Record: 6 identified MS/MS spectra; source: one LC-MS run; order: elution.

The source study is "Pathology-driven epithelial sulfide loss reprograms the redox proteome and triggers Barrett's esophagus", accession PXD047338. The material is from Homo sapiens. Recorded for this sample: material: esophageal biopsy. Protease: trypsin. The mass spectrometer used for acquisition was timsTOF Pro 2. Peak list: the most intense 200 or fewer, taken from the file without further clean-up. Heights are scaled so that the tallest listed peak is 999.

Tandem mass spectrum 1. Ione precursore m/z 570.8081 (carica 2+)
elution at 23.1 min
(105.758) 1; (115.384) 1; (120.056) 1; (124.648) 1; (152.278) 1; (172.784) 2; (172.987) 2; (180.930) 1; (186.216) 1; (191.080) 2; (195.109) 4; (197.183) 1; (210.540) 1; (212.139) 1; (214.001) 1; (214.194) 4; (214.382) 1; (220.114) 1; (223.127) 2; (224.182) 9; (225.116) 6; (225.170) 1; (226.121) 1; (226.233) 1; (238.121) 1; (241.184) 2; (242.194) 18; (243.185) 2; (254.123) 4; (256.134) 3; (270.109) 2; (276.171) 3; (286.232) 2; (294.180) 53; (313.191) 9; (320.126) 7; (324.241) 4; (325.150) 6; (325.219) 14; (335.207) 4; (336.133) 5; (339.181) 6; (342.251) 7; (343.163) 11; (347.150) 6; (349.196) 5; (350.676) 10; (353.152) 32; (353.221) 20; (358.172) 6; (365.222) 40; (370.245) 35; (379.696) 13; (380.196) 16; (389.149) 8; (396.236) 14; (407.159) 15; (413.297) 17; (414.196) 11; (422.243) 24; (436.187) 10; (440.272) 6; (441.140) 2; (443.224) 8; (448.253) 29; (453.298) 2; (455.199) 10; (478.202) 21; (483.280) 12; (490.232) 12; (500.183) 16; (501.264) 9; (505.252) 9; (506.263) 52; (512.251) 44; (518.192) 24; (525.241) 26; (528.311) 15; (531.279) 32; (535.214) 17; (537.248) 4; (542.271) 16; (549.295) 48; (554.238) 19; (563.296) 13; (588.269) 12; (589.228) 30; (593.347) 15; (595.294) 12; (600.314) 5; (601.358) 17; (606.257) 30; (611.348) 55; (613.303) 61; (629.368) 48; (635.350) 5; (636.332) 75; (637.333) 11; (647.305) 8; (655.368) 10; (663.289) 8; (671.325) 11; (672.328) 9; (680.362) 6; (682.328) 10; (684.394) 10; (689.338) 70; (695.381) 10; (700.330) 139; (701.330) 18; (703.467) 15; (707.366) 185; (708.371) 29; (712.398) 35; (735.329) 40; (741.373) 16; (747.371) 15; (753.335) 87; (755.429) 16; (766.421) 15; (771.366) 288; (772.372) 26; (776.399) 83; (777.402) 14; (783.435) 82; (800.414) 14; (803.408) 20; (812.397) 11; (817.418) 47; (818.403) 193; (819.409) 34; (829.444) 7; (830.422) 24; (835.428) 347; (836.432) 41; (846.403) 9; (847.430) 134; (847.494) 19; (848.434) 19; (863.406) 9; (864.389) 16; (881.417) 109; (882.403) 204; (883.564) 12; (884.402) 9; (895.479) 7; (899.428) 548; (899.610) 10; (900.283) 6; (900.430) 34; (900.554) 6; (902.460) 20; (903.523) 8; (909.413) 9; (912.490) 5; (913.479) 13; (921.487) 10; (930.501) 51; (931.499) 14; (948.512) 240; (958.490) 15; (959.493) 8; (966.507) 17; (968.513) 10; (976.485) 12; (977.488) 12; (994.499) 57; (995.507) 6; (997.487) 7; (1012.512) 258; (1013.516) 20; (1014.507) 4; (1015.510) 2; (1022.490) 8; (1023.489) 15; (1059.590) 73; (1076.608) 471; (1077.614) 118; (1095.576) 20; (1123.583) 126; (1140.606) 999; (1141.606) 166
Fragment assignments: 214.194 a2, 276.171 y2-18, 294.180 y2, 320.126 TM[+15.9949]A internal, 342.251 a3, 350.676 y6^2, 353.221 b3-17, 365.222 y3, 370.245 b3, 379.696 b7-18^2, 407.159 ASTM[+15.9949] internal, 448.253 y4-64, 512.251 y4, 528.311 b5, 595.294 y5-18, 611.348 b6-18, 613.303 y5, 629.368 b6, 636.332 y6-64, 637.333 y6-64 isotope, 682.328 y6-18, 700.330 y6, 701.330 y6 isotope, 707.366 y7-64, 708.371 y7-64 isotope, 712.398 b7-64, 771.366 y7, 772.372 y7 isotope, 776.399 b7, 777.402 b7 isotope, 783.435 b8-64, 835.428 y8-64, 836.432 y8-64 isotope, 847.430 b8, 848.434 b8 isotope, 881.417 y8-18, 882.403 y8-17, 899.428 y8, 900.430 y8 isotope, 930.501 b9-64, 931.499 b9-64 isotope, 948.512 y9-64, 966.507 a9, 976.485 b9-18, 977.488 b9-17, 994.499 b9, 995.507 b9 isotope, 1012.512 y9, 1013.516 y9 isotope, 1140.606 parent, 1141.606 parent isotope
Top candidate: KIQASTM[+15.9949]AFK
Confidence: firm
Precursor mass error: +0.7 ppm
Explained intensity: 66%
Protein match: Transgelin-2 (TAGLN2, P37802)

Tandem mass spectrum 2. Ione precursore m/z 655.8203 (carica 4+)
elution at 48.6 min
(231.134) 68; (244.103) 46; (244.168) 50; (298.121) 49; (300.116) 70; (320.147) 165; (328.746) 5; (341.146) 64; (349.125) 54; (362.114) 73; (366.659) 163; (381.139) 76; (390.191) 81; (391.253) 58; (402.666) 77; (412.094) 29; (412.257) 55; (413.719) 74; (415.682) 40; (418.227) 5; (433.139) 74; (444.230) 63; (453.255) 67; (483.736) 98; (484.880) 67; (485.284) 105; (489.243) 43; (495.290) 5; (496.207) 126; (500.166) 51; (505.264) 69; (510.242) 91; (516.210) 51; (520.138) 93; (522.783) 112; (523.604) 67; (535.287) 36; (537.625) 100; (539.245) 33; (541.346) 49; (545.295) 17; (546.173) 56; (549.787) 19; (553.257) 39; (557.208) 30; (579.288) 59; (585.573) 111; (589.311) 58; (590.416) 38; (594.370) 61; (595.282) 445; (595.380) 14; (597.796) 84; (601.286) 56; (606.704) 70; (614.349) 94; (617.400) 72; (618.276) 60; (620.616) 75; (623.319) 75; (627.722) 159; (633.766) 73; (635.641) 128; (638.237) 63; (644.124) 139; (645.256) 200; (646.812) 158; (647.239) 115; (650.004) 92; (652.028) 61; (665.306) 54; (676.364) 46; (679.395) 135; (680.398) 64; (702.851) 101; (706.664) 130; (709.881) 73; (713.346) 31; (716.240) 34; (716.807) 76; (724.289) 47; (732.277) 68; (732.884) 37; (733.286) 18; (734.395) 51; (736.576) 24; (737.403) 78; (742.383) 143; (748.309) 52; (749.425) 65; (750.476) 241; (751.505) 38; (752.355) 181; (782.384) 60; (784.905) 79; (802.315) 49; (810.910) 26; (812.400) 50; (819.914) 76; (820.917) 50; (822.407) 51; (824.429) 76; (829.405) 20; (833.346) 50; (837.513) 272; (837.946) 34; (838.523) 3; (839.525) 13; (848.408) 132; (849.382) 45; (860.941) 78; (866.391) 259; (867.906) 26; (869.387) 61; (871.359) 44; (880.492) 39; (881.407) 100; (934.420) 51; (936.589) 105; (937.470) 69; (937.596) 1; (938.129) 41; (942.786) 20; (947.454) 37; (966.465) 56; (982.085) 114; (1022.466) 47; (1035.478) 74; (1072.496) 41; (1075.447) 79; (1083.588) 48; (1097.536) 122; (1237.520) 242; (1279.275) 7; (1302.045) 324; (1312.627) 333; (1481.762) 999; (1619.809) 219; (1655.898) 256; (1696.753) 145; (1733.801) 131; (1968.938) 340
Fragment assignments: 244.168 y2, 300.116 SPD internal, 390.191 b7^2, 412.257 y4, 496.207 b4, 523.604 y15^3, 595.282 b5, 645.256 PDDAM[+15.9949]V internal, 732.884 y14-17^2, 750.476 y7, 784.905 y15^2, 819.914 y16-17^2, 837.513 y8, 838.523 y8 isotope, 849.382 b8-17, 866.391 b8, 936.589 y9, 937.596 y9 isotope, 947.454 b9-18, 1035.478 b10-17, 1481.762 y14
Top candidate: TEHQVPSSVSSPDDAM[+15.9949]VSPLKPAPK
Confidence: good
Precursor mass error: -12.6 ppm
Explained intensity: 26%
Protein match: Cordon-bleu protein-like 1 (COBLL1, Q53SF7)

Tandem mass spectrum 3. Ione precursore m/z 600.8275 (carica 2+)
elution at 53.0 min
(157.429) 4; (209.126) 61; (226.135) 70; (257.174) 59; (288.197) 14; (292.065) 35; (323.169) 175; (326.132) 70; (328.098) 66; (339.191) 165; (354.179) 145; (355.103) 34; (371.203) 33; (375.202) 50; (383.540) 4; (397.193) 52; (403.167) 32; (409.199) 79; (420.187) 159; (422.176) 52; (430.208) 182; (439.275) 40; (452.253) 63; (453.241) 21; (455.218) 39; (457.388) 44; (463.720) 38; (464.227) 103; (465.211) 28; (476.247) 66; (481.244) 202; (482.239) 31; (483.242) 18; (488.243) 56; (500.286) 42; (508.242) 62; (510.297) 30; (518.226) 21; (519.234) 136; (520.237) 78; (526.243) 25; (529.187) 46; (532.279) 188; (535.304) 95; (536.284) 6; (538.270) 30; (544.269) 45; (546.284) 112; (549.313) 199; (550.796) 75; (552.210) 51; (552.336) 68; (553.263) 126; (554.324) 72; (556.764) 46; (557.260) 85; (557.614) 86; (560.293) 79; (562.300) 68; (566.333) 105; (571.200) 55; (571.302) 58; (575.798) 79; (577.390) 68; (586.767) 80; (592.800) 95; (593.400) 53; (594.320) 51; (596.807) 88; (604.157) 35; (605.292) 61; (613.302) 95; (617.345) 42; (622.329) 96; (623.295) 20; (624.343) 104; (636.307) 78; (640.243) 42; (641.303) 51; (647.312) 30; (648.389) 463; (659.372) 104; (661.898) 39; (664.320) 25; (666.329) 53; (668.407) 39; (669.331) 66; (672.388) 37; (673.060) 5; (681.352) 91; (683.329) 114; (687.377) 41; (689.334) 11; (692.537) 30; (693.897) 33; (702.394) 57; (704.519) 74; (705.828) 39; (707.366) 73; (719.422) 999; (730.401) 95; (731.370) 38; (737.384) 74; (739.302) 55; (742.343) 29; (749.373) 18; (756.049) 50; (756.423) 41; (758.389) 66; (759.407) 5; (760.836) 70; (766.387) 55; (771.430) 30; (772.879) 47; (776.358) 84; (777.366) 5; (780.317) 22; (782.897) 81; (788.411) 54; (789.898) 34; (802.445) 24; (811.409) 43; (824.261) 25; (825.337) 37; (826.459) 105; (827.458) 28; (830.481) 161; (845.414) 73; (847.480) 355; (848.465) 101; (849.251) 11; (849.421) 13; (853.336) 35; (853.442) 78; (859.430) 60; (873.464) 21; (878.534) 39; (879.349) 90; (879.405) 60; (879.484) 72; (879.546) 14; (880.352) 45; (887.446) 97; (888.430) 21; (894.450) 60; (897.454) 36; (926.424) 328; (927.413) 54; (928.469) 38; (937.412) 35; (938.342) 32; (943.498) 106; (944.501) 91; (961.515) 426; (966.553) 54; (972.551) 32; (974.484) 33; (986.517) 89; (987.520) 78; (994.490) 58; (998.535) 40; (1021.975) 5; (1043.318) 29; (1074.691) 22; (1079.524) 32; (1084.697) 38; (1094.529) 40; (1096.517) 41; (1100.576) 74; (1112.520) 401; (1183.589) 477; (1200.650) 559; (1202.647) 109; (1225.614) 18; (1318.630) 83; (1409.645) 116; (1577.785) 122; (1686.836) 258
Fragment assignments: 354.179 b3, 371.203 KNQ internal, 375.202 NFL internal, 464.227 b4-18, 465.211 b4-17, 482.239 b4, 483.242 b4 isotope, 532.279 y4-17, 549.313 y4, 553.263 b5, 648.389 y5, 702.394 y6-17, 719.422 y6, 749.373 b7-17, 766.387 b7, 847.480 y7, 961.515 y8, 1200.650 parent
Top candidate: [-17.0265]-QKNQAVNFLR
Confidence: firm
Precursor mass error: -0.5 ppm
Explained intensity: 27%
Protein match: Charged multivesicular body protein 1b (CHMP1B, Q7LBR1)

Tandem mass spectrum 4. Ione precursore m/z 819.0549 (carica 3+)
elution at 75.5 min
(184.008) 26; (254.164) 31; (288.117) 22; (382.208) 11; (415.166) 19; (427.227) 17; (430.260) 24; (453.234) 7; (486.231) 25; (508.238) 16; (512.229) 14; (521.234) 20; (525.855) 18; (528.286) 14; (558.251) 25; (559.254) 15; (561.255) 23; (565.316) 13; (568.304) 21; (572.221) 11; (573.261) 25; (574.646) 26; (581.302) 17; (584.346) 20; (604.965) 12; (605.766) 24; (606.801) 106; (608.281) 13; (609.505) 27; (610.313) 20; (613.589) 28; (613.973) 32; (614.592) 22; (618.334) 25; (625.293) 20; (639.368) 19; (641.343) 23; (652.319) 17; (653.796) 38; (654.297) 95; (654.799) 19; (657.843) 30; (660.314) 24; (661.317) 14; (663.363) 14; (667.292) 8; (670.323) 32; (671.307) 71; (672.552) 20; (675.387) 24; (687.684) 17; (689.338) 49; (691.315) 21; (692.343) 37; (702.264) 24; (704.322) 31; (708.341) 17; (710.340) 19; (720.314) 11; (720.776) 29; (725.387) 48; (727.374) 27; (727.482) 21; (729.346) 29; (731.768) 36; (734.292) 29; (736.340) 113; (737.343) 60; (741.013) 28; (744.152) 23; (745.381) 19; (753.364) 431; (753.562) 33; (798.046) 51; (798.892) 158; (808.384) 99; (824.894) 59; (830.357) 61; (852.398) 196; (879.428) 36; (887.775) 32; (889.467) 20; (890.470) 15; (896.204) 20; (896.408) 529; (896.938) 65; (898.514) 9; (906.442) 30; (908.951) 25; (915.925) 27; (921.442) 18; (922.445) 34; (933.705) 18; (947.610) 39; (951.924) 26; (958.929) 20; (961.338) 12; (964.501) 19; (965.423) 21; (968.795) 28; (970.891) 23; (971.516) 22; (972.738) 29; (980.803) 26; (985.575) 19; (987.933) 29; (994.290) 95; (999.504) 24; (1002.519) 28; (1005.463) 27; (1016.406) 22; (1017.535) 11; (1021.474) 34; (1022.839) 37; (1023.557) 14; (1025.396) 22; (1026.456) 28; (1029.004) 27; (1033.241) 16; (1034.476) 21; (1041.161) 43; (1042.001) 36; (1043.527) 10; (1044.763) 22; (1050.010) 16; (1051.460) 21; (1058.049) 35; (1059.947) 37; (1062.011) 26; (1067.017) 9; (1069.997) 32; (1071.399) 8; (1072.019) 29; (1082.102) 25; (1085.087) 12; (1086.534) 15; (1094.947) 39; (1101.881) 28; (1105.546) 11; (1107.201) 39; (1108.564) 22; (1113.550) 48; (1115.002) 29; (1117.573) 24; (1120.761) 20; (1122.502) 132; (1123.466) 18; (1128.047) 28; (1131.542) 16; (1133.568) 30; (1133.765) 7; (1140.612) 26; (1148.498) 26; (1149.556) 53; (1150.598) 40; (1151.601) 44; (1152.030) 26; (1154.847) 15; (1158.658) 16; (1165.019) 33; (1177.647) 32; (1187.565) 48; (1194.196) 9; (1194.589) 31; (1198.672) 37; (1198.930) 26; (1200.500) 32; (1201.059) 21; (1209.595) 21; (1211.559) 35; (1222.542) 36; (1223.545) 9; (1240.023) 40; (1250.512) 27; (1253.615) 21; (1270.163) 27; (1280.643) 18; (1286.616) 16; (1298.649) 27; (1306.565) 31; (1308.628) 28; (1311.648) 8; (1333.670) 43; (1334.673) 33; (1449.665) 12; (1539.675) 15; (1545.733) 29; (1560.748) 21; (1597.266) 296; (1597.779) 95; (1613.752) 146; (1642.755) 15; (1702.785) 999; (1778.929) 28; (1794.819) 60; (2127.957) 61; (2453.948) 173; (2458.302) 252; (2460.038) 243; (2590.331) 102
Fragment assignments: 382.208 GNPL internal, 415.166 b4, 508.238 PSPEP internal, 573.261 y5, 608.281 b6-17, 653.796 y12^2, 704.322 y13^2, 736.340 b7-17, 737.343 b7-17 isotope, 753.364 b7, 896.408 y8, 915.925 y17^2, 1122.502 y10, 1149.556 b11, 1702.785 y16
Top candidate: WGGNPLQPPTTPSPEPEPEPDGR
Confidence: good
Precursor mass error: -0.9 ppm
Explained intensity: 28%
Protein match: Protein-glutamine gamma-glutamyltransferase K (TGM1, P22735)

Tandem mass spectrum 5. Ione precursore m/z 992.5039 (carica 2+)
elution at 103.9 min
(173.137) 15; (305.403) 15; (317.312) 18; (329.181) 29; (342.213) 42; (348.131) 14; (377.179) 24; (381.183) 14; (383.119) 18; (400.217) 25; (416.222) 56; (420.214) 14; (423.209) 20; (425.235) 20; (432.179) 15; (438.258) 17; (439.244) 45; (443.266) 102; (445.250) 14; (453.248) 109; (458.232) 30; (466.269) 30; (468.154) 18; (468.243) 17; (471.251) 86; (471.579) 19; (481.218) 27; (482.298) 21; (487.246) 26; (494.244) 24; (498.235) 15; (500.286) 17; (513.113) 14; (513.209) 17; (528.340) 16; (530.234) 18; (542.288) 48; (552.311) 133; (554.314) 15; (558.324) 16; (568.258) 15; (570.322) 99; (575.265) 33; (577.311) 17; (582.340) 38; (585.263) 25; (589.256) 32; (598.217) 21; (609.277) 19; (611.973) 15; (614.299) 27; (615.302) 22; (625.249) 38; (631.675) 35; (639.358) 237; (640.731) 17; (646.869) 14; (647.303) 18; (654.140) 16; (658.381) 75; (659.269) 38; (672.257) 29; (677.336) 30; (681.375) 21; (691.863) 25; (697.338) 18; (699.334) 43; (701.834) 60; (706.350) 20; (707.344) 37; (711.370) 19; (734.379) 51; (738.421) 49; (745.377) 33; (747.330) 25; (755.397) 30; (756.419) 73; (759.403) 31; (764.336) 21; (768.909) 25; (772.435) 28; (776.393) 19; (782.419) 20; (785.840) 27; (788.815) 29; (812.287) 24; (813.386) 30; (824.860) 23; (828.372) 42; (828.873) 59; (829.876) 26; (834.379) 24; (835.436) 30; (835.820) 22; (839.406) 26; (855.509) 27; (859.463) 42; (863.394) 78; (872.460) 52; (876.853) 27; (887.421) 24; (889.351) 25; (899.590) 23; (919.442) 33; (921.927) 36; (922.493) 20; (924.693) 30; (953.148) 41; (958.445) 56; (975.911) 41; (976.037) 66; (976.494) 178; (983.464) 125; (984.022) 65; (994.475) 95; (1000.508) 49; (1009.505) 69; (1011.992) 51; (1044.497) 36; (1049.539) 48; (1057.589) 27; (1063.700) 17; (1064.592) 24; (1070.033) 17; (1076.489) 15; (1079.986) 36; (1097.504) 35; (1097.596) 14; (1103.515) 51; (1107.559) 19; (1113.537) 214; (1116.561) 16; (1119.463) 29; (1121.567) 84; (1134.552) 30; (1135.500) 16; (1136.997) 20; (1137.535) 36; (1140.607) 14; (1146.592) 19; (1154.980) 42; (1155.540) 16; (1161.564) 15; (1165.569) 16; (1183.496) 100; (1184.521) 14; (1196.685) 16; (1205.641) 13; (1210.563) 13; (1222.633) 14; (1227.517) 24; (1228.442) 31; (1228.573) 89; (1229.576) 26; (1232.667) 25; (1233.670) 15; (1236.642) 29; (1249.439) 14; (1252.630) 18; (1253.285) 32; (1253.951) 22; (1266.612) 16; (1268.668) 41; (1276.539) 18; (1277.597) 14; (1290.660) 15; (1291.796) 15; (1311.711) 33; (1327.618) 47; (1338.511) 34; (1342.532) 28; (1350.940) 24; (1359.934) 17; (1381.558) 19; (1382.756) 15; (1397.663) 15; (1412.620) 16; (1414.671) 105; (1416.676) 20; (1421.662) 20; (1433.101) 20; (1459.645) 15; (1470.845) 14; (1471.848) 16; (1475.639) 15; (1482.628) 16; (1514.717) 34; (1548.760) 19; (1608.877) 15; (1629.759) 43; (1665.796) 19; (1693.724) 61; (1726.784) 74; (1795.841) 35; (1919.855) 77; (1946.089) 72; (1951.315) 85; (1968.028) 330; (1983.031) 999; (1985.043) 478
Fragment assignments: 329.181 b3, 400.217 b4, 453.248 b5-18, 471.251 b5, 552.311 b6-18, 570.322 b6, 577.311 y5, 699.334 y12-17^2, 706.350 y6, 738.421 b8-18, 756.419 b8, 1049.539 y9-64, 1113.537 y9, 1210.563 y10-18, 1228.573 y10, 1229.576 y10 isotope, 1327.618 y11, 1414.671 y12
Top candidate: SIQAAVSVDPFYEM[+15.9949]LAAR
Confidence: good
Precursor mass error: +8.1 ppm
Explained intensity: 14%
Protein match: Cytohesin-2 (CYTH2, Q99418)

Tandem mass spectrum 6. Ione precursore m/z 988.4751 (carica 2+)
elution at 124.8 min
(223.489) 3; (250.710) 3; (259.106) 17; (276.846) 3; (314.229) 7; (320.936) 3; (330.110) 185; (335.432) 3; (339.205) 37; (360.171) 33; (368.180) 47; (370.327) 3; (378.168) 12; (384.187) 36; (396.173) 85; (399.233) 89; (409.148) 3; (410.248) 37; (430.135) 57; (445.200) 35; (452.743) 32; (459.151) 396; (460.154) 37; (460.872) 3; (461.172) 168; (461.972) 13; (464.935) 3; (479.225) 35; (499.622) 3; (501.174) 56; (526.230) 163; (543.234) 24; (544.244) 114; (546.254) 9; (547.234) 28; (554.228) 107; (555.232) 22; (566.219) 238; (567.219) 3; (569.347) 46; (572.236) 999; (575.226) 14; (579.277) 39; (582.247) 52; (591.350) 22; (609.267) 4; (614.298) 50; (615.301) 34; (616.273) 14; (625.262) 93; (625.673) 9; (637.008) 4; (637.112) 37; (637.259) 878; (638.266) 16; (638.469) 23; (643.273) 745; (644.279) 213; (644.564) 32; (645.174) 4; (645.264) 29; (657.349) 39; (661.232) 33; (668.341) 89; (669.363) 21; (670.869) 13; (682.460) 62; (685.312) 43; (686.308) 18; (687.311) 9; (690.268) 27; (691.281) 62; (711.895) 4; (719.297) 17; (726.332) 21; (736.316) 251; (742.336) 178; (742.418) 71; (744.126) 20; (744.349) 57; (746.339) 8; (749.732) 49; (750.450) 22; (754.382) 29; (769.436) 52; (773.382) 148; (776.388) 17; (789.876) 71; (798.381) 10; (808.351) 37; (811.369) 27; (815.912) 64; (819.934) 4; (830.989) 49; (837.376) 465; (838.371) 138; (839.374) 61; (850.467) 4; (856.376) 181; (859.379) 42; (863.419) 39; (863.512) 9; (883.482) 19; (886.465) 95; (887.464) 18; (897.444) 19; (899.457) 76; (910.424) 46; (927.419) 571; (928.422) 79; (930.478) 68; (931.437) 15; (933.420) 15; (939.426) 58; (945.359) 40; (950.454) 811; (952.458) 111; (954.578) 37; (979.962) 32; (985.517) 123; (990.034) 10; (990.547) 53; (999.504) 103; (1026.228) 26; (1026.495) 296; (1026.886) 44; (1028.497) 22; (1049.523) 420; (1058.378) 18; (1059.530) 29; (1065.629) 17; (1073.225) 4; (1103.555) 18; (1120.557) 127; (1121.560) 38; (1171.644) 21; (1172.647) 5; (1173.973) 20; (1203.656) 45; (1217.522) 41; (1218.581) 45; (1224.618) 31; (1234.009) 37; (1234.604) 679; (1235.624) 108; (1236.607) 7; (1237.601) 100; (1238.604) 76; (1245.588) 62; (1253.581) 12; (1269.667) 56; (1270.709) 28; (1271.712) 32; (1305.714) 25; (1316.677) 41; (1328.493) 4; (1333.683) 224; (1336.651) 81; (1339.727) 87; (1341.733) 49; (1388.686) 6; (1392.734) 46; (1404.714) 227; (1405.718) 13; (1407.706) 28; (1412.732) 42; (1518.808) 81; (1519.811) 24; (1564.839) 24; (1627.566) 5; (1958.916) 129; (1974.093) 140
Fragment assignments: 330.110 b3, 459.151 b4, 460.154 b4 isotope, 544.244 a5, 554.228 b5-18, 555.232 b5-18 isotope, 566.219 y4, 567.219 y4 isotope, 572.236 b5, 579.277 b6-64, 625.262 b6-18, 637.259 y5, 638.266 y5 isotope, 643.273 b6, 644.279 b6 isotope, 719.297 y6-17, 736.316 y6, 742.336 b7, 837.376 y7, 856.376 b8, 863.419 b9-64, 927.419 b9, 928.422 b9 isotope, 933.420 y8-17, 950.454 y8, 979.962 parent-17^2, 1026.495 b10, 1049.523 y9, 1120.557 y10, 1121.560 y10 isotope, 1234.604 y11, 1269.667 y12-64, 1333.683 y12, 1392.734 b14-18, 1404.714 y13, 1405.718 y13 isotope
Top candidate: [-17.0265]-QM[+15.9949]AEIAVNAVLTVADM[+15.9949]ER
Confidence: firm
Precursor mass error: -1.7 ppm
Explained intensity: 62%
Protein match: T-complex protein 1 subunit epsilon (CCT5, P48643)